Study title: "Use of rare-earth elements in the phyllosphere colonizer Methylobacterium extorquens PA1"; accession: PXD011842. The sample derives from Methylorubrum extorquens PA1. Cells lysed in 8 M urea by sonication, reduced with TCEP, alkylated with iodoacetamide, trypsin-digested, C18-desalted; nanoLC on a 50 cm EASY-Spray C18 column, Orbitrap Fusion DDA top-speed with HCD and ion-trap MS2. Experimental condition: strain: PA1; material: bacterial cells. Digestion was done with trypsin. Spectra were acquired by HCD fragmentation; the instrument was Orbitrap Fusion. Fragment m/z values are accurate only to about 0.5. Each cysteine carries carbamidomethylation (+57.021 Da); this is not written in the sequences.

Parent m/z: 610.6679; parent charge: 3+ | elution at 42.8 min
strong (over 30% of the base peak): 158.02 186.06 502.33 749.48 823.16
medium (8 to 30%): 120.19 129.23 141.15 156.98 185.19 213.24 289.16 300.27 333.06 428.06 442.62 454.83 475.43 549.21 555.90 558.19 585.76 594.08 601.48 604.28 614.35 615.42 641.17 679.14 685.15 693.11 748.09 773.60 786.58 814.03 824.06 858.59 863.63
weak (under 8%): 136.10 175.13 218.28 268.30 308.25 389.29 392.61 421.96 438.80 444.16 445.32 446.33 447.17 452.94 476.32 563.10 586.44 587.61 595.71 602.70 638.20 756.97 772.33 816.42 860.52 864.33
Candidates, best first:
1. NAFIRPSPSSGTLGGVAAK (99%)
PTMs: none
Mass error: +1.3 ppm
Bonds covered: 12 of 18
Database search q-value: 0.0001
Taxon: Methylorubrum extorquens
Neutral mass: 1828.982 Da
Stretches of unproven order: R5-S7, P8-S9, G11-T12, G15-V16, A18-K19
Assignments: 218.28 y2, 289.16 y3, 445.32 y5, 502.33 y6, 615.42 y7, 308.25 y7^2, 773.60 y9, 860.52 y10, 693.11 y15^2, 749.48 y16^2, 823.16 y17^2, 858.59 y18^2, 186.06 b2, 333.06 b3, 786.58 b7, 814.03 y17-18^2, 158.02 a2, 120.19 immonium F